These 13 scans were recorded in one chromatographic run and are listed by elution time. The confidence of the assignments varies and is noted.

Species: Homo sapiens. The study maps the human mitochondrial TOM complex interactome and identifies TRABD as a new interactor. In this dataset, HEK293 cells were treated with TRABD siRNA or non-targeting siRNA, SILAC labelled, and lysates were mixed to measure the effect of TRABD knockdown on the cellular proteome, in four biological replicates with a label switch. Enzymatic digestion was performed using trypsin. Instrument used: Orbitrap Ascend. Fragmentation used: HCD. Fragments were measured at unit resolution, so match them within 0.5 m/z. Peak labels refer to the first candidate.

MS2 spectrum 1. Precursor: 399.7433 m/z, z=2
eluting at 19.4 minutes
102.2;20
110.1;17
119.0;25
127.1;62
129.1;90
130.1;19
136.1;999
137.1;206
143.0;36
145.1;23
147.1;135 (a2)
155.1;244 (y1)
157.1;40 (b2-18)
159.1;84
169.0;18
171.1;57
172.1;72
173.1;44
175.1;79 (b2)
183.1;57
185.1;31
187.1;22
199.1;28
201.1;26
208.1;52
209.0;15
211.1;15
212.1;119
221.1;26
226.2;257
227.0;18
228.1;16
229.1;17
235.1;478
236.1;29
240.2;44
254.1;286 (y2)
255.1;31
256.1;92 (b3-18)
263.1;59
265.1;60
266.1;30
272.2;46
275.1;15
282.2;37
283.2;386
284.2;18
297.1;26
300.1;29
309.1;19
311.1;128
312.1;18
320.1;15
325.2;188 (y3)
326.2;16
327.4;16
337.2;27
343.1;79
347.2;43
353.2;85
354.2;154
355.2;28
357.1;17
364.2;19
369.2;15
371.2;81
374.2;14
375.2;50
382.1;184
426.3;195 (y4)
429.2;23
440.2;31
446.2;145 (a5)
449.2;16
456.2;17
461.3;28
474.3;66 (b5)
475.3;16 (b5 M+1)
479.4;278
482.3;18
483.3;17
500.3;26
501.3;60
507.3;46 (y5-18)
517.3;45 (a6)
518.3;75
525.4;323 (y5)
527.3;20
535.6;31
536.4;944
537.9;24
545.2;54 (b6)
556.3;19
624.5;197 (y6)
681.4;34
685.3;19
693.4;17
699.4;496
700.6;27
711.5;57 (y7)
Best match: SSVVTAVK[Label:13C(6)15N(2)] (very strong)
Modified residues: a heavy SILAC label on K8; Species: Homo sapiens; Order not fixed by the main ion series: none

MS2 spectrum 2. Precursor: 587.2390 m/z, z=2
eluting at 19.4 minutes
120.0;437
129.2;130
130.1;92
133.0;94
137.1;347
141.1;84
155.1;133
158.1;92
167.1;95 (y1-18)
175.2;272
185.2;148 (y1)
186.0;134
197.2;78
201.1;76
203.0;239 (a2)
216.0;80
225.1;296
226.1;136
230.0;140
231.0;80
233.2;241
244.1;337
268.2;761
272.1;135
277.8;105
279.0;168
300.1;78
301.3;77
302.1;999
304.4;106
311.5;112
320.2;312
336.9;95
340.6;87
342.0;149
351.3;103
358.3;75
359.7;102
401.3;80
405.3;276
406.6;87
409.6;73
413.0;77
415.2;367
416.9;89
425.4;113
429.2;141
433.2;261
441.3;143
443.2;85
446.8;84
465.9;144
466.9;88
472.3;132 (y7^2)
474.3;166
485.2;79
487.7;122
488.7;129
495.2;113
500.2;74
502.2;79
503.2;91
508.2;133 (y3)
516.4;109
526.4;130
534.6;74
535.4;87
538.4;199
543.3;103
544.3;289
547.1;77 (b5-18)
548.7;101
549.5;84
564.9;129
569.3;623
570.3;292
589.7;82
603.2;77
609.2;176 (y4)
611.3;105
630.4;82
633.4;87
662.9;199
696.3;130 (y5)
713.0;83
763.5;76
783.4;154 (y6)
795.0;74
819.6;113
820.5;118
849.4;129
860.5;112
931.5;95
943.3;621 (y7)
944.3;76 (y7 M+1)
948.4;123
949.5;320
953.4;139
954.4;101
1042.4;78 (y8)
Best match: MVC[Carbamidomethyl]SSTC[Carbamidomethyl]YR[Label:13C(6)15N(4)] (strong)
Modified residues: carbamidomethylation on C3, carbamidomethylation on C7 and a heavy SILAC label on R9; Species: Homo sapiens; Order not fixed by the main ion series: C7-Y8

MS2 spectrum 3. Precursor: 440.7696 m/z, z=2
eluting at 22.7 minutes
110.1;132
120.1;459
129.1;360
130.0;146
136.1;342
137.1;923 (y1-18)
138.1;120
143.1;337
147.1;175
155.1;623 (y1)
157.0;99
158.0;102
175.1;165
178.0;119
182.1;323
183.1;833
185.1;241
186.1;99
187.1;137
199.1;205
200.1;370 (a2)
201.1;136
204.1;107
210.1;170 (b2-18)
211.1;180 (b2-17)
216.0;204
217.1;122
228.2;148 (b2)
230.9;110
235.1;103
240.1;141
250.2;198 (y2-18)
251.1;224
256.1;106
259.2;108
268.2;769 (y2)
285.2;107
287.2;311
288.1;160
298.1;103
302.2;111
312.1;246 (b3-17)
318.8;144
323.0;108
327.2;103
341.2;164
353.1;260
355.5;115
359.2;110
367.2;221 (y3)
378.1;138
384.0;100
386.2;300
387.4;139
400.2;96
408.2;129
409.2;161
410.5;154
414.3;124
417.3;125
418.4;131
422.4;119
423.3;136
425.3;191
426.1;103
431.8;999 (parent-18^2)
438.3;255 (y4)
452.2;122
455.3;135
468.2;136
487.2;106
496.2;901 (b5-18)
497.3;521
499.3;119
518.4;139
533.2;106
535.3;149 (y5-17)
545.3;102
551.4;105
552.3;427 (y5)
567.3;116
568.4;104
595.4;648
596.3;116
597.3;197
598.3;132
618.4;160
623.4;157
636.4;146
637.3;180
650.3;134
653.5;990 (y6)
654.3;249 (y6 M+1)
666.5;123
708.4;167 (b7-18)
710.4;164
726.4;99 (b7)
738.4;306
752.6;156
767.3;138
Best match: QVTNAVLK[Label:13C(6)15N(2)] (very strong)
Modified residues: a heavy SILAC label on K8; Species: Homo sapiens; Order not fixed by the main ion series: Q1-V2

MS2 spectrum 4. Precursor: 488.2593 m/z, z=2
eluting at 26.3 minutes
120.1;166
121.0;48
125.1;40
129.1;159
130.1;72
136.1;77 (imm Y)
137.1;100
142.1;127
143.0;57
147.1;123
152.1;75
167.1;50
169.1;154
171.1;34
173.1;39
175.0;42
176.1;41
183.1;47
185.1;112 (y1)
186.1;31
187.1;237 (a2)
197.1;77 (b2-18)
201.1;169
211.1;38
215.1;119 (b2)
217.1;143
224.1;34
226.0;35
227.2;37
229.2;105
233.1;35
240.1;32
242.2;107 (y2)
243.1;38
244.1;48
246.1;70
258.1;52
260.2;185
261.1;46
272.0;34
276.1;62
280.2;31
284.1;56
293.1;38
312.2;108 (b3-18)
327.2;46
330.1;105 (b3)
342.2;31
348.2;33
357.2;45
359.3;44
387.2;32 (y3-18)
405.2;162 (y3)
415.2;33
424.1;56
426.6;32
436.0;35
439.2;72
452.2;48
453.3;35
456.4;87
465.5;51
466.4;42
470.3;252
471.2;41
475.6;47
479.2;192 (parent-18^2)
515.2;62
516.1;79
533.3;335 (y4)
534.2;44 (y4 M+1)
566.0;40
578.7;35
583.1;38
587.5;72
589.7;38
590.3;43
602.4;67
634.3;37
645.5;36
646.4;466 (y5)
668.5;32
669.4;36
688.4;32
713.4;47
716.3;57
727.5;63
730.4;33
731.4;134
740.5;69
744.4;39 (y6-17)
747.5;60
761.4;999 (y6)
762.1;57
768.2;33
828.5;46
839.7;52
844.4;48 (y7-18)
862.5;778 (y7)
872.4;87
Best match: LTDIQYGR[Label:13C(6)15N(4)] (very strong)
Modified residues: a heavy SILAC label on R8; Species: Homo sapiens; Order not fixed by the main ion series: none

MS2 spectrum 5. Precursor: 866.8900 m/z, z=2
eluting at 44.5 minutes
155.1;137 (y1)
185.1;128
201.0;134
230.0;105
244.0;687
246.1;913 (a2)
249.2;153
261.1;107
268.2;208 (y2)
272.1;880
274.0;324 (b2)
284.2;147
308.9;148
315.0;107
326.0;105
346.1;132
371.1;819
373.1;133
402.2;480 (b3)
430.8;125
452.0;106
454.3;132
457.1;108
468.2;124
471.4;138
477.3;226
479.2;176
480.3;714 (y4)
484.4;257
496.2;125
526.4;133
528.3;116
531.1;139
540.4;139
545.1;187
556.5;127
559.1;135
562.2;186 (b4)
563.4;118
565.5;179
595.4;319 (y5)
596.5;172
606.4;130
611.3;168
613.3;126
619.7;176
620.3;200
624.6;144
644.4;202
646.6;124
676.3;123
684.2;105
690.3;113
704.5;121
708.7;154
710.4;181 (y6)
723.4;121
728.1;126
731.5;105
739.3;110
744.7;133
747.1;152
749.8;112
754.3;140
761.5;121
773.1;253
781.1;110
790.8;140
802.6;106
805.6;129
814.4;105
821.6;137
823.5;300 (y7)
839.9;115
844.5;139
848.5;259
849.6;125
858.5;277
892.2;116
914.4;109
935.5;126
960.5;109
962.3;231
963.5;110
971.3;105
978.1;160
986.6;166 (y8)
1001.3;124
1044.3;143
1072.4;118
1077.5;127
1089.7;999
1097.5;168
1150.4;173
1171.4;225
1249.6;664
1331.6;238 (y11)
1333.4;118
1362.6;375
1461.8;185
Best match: C[Carbamidomethyl]IQC[Carbamidomethyl]GQYLDDPDLK[Label:13C(6)15N(2)] (very strong)
Modified residues: carbamidomethylation on C1, carbamidomethylation on C4 and a heavy SILAC label on K14; Species: Homo sapiens; Order not fixed by the main ion series: C1-I2, G5-Q6, P11-D12

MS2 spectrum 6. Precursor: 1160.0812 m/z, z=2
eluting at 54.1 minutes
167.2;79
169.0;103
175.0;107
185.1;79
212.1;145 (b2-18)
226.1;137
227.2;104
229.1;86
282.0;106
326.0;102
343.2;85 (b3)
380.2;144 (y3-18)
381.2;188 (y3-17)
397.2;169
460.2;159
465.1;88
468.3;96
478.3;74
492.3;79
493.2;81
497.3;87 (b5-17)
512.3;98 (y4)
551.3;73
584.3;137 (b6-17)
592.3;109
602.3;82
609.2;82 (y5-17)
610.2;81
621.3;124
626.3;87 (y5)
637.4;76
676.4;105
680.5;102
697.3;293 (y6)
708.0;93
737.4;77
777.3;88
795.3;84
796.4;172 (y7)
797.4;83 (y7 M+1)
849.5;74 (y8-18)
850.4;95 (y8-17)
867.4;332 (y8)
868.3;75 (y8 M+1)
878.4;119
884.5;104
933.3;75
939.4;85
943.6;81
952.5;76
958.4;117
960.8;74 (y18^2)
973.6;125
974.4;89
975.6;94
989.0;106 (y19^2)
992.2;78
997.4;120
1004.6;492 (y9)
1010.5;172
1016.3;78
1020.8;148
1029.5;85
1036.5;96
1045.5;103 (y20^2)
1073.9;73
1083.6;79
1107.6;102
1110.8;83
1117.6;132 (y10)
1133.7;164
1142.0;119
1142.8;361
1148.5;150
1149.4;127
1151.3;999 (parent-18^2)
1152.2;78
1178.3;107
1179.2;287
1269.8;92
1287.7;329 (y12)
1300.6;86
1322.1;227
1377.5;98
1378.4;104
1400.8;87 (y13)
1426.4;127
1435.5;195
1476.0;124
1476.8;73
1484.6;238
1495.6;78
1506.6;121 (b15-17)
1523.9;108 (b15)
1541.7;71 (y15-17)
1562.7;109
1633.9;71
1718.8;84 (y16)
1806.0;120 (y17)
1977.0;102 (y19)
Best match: QTIGNSC[Carbamidomethyl]GTIGLIHAVANNQDK[Label:13C(6)15N(2)] (very strong)
Modified residues: carbamidomethylation on C7 and a heavy SILAC label on K22; Species: Homo sapiens; Order not fixed by the main ion series: Q1-T2, C7-T9, G11-L12, N19-K22

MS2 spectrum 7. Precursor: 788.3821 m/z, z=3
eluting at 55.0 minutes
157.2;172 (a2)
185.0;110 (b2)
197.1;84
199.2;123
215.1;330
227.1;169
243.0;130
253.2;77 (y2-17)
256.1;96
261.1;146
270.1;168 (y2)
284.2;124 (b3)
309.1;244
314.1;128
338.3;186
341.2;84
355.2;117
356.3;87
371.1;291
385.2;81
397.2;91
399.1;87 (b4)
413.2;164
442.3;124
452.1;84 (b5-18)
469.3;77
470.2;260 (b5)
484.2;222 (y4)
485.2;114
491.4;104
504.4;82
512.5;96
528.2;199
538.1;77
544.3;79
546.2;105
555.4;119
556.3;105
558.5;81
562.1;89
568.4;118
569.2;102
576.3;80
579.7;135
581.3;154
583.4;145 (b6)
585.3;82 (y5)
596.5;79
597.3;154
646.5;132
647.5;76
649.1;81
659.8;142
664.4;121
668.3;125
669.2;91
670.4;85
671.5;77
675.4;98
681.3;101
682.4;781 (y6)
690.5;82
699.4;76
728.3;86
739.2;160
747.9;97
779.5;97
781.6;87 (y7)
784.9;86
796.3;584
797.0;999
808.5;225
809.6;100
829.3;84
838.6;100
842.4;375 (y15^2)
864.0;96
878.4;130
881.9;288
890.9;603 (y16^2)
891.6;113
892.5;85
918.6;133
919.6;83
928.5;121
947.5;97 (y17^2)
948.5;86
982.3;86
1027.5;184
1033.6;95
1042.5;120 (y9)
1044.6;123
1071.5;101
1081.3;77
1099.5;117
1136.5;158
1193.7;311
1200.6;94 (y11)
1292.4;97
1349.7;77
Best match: AIVDALPPPC[Carbamidomethyl]ESAC[Carbamidomethyl]TVPTDVDK[Label:13C(6)15N(2)] (very strong)
Modified residues: carbamidomethylation on C10, carbamidomethylation on C14 and a heavy SILAC label on K22; Species: Homo sapiens; Order not fixed by the main ion series: A1-I2, P8-E11, S12-A13, C14-T15, D19-V20, D21-K22

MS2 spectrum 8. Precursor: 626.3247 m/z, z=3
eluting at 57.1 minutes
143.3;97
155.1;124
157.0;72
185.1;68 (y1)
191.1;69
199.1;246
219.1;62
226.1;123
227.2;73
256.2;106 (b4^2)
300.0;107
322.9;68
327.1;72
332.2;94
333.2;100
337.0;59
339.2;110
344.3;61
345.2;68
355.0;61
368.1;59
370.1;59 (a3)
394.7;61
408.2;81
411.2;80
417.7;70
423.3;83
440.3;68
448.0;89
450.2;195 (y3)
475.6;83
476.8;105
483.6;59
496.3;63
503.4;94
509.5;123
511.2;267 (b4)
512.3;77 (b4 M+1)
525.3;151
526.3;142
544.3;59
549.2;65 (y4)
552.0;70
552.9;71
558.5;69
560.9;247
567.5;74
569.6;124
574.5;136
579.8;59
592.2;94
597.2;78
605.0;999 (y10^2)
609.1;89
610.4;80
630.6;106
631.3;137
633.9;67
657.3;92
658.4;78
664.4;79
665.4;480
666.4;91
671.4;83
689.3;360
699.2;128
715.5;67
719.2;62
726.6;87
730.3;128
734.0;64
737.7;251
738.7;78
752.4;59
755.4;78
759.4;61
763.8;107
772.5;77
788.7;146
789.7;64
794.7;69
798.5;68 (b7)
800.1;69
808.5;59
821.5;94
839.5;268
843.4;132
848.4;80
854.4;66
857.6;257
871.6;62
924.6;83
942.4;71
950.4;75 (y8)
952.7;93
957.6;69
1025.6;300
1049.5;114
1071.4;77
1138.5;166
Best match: M[Oxidation]LHLSAEEAIGC[Carbamidomethyl]VR[Label:13C(6)15N(4)]VR[Label:13C(6)15N(4)] (strong)
Modified residues: oxidation on M1, carbamidomethylation on C12, a heavy SILAC label on R14 and a heavy SILAC label on R16; Species: Homo sapiens; Order not fixed by the main ion series: M1-L4, S5-A6, A9-C12, R14-V15

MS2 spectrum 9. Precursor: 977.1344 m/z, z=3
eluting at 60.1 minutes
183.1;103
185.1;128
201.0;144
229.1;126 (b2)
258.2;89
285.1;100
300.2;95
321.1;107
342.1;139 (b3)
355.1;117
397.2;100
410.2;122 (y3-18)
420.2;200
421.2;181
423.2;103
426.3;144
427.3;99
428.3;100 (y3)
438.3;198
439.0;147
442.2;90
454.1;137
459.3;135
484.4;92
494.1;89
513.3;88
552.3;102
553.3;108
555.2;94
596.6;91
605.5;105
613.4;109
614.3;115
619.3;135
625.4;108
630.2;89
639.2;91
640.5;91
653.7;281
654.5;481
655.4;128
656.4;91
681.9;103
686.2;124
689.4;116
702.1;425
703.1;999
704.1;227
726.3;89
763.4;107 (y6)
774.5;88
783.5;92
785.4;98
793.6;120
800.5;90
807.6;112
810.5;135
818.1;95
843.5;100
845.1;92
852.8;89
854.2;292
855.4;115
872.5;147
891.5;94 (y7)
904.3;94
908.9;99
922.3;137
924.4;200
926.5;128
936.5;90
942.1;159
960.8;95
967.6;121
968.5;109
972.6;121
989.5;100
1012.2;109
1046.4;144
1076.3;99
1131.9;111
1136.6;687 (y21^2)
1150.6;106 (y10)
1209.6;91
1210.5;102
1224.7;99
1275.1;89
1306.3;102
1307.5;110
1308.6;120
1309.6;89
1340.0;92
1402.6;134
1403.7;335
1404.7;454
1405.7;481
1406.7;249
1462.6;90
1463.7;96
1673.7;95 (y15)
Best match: DLLSTQPSETLASSDSFASTQPTHSWK[Label:13C(6)15N(2)] (strong)
Modified residues: a heavy SILAC label on K27; Species: Homo sapiens; Order not fixed by the main ion series: D1-L2, S4-Q6, P7-A12, S13-F17, A18-T20, P22-H24, S25-K27

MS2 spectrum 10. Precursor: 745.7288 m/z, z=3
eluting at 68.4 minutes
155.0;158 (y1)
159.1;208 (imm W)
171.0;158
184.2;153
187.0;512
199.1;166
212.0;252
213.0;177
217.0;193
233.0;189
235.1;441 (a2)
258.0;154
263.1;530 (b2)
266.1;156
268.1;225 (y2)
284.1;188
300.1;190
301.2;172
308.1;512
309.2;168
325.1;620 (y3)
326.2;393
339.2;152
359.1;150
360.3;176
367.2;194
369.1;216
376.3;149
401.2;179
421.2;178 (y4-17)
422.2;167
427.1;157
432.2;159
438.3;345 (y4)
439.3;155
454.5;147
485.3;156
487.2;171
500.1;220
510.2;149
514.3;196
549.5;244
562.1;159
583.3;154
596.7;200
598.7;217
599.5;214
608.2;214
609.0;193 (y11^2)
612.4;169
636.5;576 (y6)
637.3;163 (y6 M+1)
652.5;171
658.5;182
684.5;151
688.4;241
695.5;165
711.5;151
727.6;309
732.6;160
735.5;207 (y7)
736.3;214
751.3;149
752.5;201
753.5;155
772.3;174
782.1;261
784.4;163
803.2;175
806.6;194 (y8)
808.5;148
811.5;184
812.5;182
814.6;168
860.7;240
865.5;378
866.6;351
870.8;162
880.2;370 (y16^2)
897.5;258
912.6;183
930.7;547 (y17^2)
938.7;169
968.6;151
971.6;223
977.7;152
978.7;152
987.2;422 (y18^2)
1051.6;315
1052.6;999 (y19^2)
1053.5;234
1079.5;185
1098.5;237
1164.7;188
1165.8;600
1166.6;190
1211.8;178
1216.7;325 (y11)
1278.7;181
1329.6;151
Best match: MMITSQDVLHSWAVPTLGLK[Label:13C(6)15N(2)] (very strong)
Modified residues: a heavy SILAC label on K20; Species: Homo sapiens; Order not fixed by the main ion series: S5-L9, H10-W12, P15-T16

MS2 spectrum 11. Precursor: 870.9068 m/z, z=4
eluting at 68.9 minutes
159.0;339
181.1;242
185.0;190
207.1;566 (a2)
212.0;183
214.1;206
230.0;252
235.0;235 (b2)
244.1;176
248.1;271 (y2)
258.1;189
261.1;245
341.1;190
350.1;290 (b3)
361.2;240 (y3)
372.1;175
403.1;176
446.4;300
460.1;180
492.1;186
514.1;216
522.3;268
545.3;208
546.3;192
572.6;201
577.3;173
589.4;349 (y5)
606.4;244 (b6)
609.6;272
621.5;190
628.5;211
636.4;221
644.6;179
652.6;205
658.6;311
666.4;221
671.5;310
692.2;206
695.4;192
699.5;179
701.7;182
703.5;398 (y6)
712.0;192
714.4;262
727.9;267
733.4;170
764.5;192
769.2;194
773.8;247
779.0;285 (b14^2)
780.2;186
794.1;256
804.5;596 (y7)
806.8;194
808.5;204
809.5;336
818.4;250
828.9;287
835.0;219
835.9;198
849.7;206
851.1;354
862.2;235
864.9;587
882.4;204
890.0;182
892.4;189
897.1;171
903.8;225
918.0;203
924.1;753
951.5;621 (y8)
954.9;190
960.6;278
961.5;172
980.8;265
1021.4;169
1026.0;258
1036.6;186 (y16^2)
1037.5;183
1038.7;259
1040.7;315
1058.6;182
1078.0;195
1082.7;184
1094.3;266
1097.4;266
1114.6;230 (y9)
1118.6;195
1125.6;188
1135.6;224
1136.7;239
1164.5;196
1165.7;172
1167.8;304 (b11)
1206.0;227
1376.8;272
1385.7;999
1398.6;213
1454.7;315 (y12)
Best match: FSDAGQPMSFVLEFH[Carbamidomethyl]FEPNEYFTNEVLTK (weak); FSDAGQPM[Carbamidomethyl]SFVLEFHFEPNEYFTNEVLTK (very weak); FSDAGQPMSFVLEFHFE[Carbamidomethyl]PNEYFTNEVLTK (very weak)
These differ only in where the modification sits.

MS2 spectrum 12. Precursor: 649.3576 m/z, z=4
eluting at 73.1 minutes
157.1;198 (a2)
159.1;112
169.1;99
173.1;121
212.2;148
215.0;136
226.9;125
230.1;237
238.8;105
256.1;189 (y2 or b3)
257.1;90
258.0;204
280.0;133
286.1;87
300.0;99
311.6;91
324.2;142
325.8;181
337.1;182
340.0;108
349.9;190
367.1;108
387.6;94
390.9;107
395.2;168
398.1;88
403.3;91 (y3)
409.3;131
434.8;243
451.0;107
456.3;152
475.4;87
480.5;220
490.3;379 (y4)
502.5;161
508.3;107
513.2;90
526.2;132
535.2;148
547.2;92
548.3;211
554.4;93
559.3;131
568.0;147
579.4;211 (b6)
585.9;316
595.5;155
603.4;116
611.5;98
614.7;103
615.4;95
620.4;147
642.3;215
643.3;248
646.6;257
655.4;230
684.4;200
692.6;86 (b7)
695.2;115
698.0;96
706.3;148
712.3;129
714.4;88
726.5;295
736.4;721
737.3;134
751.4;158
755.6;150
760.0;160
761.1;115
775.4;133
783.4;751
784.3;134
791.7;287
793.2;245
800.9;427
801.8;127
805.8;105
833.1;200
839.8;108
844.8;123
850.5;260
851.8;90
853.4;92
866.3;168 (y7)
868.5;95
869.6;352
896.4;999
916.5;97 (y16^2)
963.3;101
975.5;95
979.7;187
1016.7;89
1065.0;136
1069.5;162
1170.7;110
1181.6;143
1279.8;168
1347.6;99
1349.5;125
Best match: ALAPLLLAFVTK[Label:13C(6)15N(2)]PNSALESC[Carbamidomethyl]SFAR[Label:13C(6)15N(4)] (strong)
Modified residues: a heavy SILAC label on K12, carbamidomethylation on C20 and a heavy SILAC label on R24; Species: Homo sapiens; Order not fixed by the main ion series: A1-L6, F9-L17, E18-C20, F22-R24

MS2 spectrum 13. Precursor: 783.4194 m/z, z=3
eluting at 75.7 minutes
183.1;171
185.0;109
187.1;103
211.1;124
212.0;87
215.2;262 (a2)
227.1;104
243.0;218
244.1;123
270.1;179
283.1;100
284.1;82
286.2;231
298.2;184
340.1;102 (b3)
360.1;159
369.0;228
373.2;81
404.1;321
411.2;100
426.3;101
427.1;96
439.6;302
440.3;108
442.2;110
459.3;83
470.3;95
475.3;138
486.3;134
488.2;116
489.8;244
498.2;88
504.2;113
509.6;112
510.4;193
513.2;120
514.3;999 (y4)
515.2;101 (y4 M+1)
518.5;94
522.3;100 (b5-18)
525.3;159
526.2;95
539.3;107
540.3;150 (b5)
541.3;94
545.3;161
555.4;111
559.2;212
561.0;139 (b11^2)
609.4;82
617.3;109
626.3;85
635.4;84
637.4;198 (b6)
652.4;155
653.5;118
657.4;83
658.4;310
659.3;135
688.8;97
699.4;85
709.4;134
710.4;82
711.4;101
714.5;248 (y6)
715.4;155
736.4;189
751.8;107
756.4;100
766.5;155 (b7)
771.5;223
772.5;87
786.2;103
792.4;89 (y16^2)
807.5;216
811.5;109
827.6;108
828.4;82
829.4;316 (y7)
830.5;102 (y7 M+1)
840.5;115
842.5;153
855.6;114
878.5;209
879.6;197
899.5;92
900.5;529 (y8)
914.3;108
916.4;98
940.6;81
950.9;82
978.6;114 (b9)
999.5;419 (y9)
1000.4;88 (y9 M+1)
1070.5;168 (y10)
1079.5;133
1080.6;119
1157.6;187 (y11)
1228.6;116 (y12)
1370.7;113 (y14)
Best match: IEPLSPELVAAASAVADSLPFDK[Label:13C(6)15N(2)] (very strong)
Modified residues: a heavy SILAC label on K23; Species: Homo sapiens; Order not fixed by the main ion series: I1-P3, L4-S5, L8-V9, S18-L19, P20-K23